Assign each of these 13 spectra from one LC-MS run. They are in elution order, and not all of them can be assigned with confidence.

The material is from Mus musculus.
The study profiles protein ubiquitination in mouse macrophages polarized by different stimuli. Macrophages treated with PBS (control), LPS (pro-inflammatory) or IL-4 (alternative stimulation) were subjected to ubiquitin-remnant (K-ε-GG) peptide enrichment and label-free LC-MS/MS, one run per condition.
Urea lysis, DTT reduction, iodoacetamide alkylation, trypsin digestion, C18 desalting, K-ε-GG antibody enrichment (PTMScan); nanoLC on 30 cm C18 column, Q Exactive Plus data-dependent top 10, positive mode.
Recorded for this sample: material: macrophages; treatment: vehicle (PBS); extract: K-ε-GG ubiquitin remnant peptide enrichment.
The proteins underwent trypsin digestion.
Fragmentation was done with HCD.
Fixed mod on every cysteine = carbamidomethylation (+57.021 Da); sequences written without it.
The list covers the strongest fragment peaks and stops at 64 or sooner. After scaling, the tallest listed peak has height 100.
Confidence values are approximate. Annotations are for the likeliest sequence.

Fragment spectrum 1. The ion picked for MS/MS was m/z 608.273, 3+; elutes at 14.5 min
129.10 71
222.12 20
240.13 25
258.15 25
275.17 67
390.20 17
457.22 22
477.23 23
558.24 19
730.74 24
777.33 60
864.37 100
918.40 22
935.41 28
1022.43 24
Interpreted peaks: 864.37 y8 | 129.10 y1-H2O | 275.17 y2 | 777.33 y7 | 935.41 y9 | 240.13 b2-H2O | 258.15 b2 | 1022.43 y10 | 477.23 y4 | 390.20 y3
Plausible peptides: {"EKDAN[+0.9840]K[+114.0429]SASGDQSDQK": "fairly high"}
Theoretical neutral mass: 1821.7977 Da; Taxon: Mus musculus

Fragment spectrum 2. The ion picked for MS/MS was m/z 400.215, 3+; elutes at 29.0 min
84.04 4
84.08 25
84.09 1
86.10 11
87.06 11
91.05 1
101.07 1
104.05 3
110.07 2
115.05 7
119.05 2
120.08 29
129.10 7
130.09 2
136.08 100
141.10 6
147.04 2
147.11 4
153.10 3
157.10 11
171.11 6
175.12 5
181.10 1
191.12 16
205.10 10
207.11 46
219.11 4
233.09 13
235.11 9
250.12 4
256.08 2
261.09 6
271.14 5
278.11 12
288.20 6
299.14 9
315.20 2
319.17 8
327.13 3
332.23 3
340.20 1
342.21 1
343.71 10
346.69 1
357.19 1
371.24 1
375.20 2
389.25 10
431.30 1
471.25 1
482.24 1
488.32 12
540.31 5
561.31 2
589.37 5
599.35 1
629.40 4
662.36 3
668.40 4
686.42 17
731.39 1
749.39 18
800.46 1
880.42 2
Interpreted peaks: 136.08 immonium Y | 207.11 a2 | 84.08 immonium K-NH3 | 686.42 y5 | 278.11 internal-YN | 488.32 y3 | 87.06 immonium N | 389.25 y2 | 343.71 y5++ | 299.14 internal-YY-CO | 235.11 b2 | 129.10 y1-H2O | 540.31 internal-PTVK[+114.0429] | 589.37 y4 | 147.11 y1 | 250.12 internal-YN-CO | 327.13 internal-YY | 130.09 y1-NH3 | 371.24 y2-H2O | 342.21 internal-VK[+114.0429] | 800.46 y6
Plausible peptides: {"AYYNPTVK[+114.0429]K picked at isotope +1": "high"}
Theoretical neutral mass: 1196.6190 Da; Taxon: Mus musculus

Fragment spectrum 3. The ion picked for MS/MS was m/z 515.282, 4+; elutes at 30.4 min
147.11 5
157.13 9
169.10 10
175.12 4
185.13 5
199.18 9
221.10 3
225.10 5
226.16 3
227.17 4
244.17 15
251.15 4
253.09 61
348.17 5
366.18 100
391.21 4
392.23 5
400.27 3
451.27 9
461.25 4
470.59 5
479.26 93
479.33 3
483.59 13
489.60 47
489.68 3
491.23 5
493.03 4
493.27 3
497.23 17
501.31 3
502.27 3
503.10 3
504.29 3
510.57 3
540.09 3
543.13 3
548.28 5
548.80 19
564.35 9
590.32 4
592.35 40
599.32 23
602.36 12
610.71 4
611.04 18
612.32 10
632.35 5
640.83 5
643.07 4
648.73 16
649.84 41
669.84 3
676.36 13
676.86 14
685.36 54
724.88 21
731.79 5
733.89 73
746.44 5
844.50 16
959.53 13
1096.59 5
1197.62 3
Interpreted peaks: 366.18 b3 | 479.26 b4 | 733.89 y12++ | 253.09 b2 | 685.36 y11++ | 489.60 y12+++ | 649.84 y10++ | 592.35 b5 | 599.32 y9++ | 724.88 y12-H2O++ | 548.80 y8++ | 844.50 y6 | 244.17 y2 | 676.86 y11-H2O++ iso1 | 959.53 y7 | 676.36 y11-H2O++ | 602.36 y5 | 169.10 internal-PA | 451.27 a4 | 199.18 internal-LL-CO | 564.35 a5 | 1096.59 y8 | 640.83 y10-H2O++ | 147.11 y1 | 225.10 a2 | 348.17 b3-H2O | 227.17 internal-LL | 590.32 y9-H2O++ | 461.25 b4-H2O | 251.15 internal-HL | 400.27 y3 | 1197.62 y9 | 226.16 y2-H2O | 501.31 y4
Plausible peptides: {"DHLLLPATTHN[+0.9840]K[+114.0429]TTRPK": "fairly high"}
Theoretical neutral mass: 2057.1018 Da; Taxon: Mus musculus

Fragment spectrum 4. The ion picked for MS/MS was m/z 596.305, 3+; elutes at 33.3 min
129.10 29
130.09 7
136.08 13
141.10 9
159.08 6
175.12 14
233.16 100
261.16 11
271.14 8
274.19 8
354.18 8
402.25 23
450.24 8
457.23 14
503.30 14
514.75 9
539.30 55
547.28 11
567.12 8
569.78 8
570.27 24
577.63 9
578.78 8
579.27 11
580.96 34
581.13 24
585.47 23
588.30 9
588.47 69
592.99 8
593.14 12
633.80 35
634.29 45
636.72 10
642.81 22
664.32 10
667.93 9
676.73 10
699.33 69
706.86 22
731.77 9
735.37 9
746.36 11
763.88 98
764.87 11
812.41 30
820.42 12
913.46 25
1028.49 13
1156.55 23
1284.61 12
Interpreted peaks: 233.16 a2 | 763.88 y11++ | 699.33 y5 | 539.30 y4 | 634.29 y10-NH3++ | 633.80 y10-H2O++ | 812.41 y6 | 913.46 y7 | 570.27 y9-NH3++ | 402.25 y3 | 1156.55 y9 | 642.81 y10++ | 175.12 y1 | 457.23 y7++ | 503.30 b3 | 1028.49 y8 | 820.42 y12++ | 1284.61 y10 | 547.28 y12+++ | 261.16 b2 | 514.75 y8++ | 569.78 y9-H2O++ | 578.78 y9++ | 274.19 y2
Plausible peptides: {"FLK[+114.0429]QQDTLCHQVR": "high"}
Theoretical neutral mass: 1785.8944 Da; Taxon: Mus musculus

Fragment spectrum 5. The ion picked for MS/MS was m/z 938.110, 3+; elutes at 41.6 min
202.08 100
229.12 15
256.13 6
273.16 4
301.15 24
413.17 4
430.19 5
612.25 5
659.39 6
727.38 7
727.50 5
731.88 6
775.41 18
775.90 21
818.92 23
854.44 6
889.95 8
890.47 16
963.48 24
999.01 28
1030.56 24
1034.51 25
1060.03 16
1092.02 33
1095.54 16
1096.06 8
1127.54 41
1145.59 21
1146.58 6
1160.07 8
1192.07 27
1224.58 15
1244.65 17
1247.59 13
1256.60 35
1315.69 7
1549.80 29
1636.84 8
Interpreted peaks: 202.08 b2 | 1127.54 y21++ | 1256.60 y23++ | 1092.02 y20++ | 1549.80 y13 | 999.01 y18++ | 1192.07 y22++ | 1034.51 y19++ | 963.48 y17++ | 301.15 b3 | 1030.56 y8 | 818.92 y14++ | 775.90 y13++ iso1 | 1145.59 y9 | 775.41 y13++ | 1244.65 y10 | 1060.03 y20-CH4SO++ | 229.12 internal-VE | 1247.59 y23-H2O++ | 889.95 y16++ | 1636.84 y14 | 1160.07 y22-CH4SO++ | 1315.69 y11 | 854.44 y15++ | 659.39 y4 | 256.13 internal-ASP | 430.19 b4 | 612.25 b6-H2O | 273.16 a3 | 413.17 b4-NH3
Plausible peptides: {"SNVEEADAAM[+15.9949]AASPHAVDGNTVELK[+114.0429]R": "high"}
Theoretical neutral mass: 2811.3093 Da; Taxon: Mus musculus

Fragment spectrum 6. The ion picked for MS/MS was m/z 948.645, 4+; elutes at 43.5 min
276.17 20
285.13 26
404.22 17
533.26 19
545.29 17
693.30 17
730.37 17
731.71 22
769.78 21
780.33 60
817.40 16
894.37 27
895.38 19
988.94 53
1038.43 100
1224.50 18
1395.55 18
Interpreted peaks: 1038.43 y9 | 780.33 y6 | 894.37 y7 | 285.13 b2 | 769.78 y14-NH3++ | 276.17 y2 | 533.26 y4 | 1395.55 y13 | 1224.50 y11 | 693.30 y5 | 545.29 b4 | 730.37 b6 | 404.22 y3 | 817.40 b7
Plausible peptides: {"HFFLNASK[+114.0429]TNDEQAEEMQCNGGEGSNSCEQTR picked at isotope +2": "medium"}

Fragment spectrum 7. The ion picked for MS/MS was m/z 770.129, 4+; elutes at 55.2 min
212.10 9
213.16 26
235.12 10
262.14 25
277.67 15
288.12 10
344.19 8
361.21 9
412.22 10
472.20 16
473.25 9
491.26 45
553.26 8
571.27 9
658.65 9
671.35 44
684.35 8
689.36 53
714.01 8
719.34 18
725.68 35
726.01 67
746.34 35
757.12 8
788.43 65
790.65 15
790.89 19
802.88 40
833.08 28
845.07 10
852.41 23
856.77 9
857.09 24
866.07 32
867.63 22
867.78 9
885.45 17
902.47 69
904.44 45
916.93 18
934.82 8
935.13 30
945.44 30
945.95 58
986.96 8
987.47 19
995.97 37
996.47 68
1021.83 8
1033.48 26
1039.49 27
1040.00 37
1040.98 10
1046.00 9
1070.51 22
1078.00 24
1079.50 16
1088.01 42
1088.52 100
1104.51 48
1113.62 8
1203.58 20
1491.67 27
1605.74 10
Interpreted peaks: 1088.52 y20++ iso1 | 902.47 b7 | 996.47 y18++ iso1 | 726.01 y20+++ iso1 | 788.43 b6 | 945.95 y17++ iso1 | 689.36 b5 | 1104.51 y10 | 904.44 y8 | 491.26 b3 | 671.35 b5-H2O | 1088.01 y20++ | 802.88 y14++ | 1040.00 y19++ iso1 | 995.97 y18++ | 725.68 y20+++ | 746.34 y13++ | 945.44 y17++ | 1491.67 y13 | 1039.49 y19++ | 213.16 internal-VI | 1033.48 y9 | 262.14 y2 | 852.41 y15++ | 1203.58 y11 | 987.47 y18-NH3++ | 916.93 y16++ | 885.45 b7-NH3 | 1079.50 y20-NH3++ | 472.20 internal-PSTGE | 412.22 internal-PTVN | 288.12 internal-TGE | 212.10 internal-NP | 473.25 b3-H2O | 361.21 y3 | 571.27 internal-PSTGEV | 344.19 b2 | 986.96 y18-H2O++
Plausible peptides: {"K[+114.0429]TFPTVNPSTGEVICQVAEGNKEDVDK picked at isotope +1": "high"}
Theoretical neutral mass: 3075.4819 Da; Taxon: Mus musculus

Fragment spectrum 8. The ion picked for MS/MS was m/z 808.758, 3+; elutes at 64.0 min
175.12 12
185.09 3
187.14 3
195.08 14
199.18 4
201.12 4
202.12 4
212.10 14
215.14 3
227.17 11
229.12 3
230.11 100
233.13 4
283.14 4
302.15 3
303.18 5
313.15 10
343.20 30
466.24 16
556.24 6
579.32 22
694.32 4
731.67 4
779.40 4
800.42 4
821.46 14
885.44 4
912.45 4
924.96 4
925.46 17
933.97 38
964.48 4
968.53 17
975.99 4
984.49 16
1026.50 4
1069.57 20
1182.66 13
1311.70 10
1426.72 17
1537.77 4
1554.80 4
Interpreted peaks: 230.11 b2 | 933.97 y14++ | 343.20 b3 | 579.32 y4 | 1069.57 y7 | 925.46 y14-NH3++ | 1426.72 y10 | 968.53 y6 | 466.24 y3 | 984.49 y15++ | 821.46 y5 | 212.10 b2-H2O | 1182.66 y8 | 175.12 y1 | 227.17 internal-IL | 1311.70 y9 | 313.15 internal-TPN | 556.24 internal-PNTQD | 303.18 y2 | 199.18 internal-IL-CO | 924.96 y14-H2O++ | 885.44 y13++ | 1554.80 y11 | 1537.77 y11-NH3 | 202.12 a2 | 975.99 y15-NH3++ | 187.14 internal-LT-CO | 215.14 internal-LT
Plausible peptides: {"TQILTPNTQDELTFK[+114.0429]LYQR picked at isotope +1": "high"}
Theoretical neutral mass: 2422.2492 Da; Taxon: Mus musculus

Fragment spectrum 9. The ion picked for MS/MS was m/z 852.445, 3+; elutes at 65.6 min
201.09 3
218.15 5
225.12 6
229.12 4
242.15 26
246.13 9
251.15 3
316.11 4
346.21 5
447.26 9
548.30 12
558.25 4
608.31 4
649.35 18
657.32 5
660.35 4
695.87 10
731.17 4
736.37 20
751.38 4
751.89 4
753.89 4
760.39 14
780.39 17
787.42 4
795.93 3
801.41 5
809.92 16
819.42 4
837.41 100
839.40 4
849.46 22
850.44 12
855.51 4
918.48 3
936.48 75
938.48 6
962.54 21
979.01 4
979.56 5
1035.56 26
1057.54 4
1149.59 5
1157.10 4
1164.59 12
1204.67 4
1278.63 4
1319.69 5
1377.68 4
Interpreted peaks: 837.41 y9 | 936.48 y10 | 242.15 b2 | 1035.56 y11 | 849.46 b7 | 962.54 b8 | 736.37 b6 | 649.35 y7 | 780.39 y8 | 809.92 b13++ | 760.39 b12++ | 1164.59 y12 | 850.44 b14-H2O++ | 548.30 y6 | 695.87 b11++ | 447.26 y5 | 225.12 b2-NH3 | 1319.69 b10 | 346.21 y4 | 801.41 b13-NH3++ | 218.15 y2 | 751.89 b12-NH3++ | 558.25 internal-K[+114.0429]DAE | 751.38 b12-H2O++ | 660.35 b10++ | 316.11 internal-DAE | 1157.10 y21++ | 1204.67 b9 | 229.12 internal-DL | 918.48 y10-H2O | 251.15 internal-LH | 201.09 internal-AE
Plausible peptides: {"LQEDLHILK[+114.0429]DAEVVGMTTTGAAK picked at isotope +1": "high"}
Theoretical neutral mass: 2553.3109 Da; Taxon: Mus musculus

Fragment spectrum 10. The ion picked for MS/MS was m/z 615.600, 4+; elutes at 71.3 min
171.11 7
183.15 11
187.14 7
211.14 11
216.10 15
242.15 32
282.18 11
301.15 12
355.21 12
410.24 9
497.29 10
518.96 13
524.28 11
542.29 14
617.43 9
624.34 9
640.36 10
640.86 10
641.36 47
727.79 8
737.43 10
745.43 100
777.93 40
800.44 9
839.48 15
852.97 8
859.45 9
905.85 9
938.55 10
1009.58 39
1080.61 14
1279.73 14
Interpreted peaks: 745.43 y13++ | 641.36 b6 | 1009.58 y8 | 242.15 b2 | 839.48 y6 | 216.10 internal-SQ | 1080.61 y9 | 1279.73 y11 | 542.29 b5 | 355.21 y3 | 301.15 internal-VSN | 282.18 internal-PLA | 183.15 internal-PL-CO | 524.28 b5-H2O | 211.14 internal-PL | 938.55 y7 | 497.29 y13+++ | 640.86 y11++ iso1 | 737.43 b7-NH3 | 640.36 y11++ | 410.24 b4-H2O | 624.34 b6-NH3 | 800.44 y14-H2O++ | 852.97 y15++ | 171.11 internal-AV
Plausible peptides: {"LQVSNVLSQPLAQAAVK[+114.0429]LEHAK picked at isotope +1": "high"}
Theoretical neutral mass: 2457.3704 Da; Taxon: Mus musculus

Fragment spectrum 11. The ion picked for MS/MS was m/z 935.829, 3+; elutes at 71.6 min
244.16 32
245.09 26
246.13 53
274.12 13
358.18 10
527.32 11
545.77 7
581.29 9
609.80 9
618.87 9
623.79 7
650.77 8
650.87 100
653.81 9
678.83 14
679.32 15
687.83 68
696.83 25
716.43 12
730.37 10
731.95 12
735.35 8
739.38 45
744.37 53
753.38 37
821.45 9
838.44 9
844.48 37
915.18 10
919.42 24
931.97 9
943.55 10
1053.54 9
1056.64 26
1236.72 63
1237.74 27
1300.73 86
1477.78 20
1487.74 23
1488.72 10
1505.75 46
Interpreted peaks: 650.87 y12++ | 1300.73 y12 | 687.83 b13-H2O++ | 1236.72 y12-CH4SO | 744.37 b14-H2O++ | 1505.75 b14 | 753.38 b14++ | 844.48 y8 | 1056.64 y10 | 245.09 internal-PM[+15.9949] | 696.83 b13++ | 1487.74 b14-H2O | 716.43 y7 | 943.55 y9 | 1488.72 b14-NH3 | 358.18 internal-IPM[+15.9949] | 609.80 b11++ | 581.29 b10++ | 618.87 y12-CH4SO++ | 931.97 b17++ | 838.44 b7 | 545.77 b9++
Plausible peptides: {"KAVAW[+31.9898]LHDHAGSSIPM[+15.9949]LVQAANSLLK": "very low"}

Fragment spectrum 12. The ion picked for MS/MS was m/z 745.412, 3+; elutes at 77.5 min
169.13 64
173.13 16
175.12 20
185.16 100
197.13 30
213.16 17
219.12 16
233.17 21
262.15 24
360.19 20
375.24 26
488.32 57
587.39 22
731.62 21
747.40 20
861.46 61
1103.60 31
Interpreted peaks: 185.16 a2 | 169.13 internal-PV-CO | 861.46 y7 | 488.32 y4 | 1103.60 y8 | 197.13 internal-PV | 375.24 y3 | 262.15 y2 | 587.39 y5 | 175.12 y1 | 360.19 internal-PVY | 213.16 b2
Plausible peptides: {"VLPVYMNSLLK[+114.0429]NCVLLSR picked at isotope +1": "high"}
Theoretical neutral mass: 2232.2123 Da; Taxon: Mus musculus

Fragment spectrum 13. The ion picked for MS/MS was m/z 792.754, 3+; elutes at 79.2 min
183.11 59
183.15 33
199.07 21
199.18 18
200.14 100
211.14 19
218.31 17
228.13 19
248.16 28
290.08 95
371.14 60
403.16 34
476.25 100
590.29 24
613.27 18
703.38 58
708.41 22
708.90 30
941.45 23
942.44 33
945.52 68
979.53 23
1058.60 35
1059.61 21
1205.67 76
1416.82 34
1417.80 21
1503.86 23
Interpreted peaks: 476.25 y4 | 200.14 a2 | 290.08 internal-CE | 1205.67 y9 | 945.52 y7 | 371.14 b3-NH3 | 703.38 y6 | 1058.60 y8 | 403.16 internal-CEI | 183.15 internal-PL-CO | 708.90 y11++ iso1 | 248.16 y2 | 590.29 y5 | 708.41 y11++ | 228.13 b2 | 211.14 internal-PL | 613.27 b5-NH3
Plausible peptides: {"QVCEIIESPLFLK[+114.0429]LNPMTK picked at isotope +2": "fairly high"}
Theoretical neutral mass: 2373.2436 Da; Taxon: Mus musculus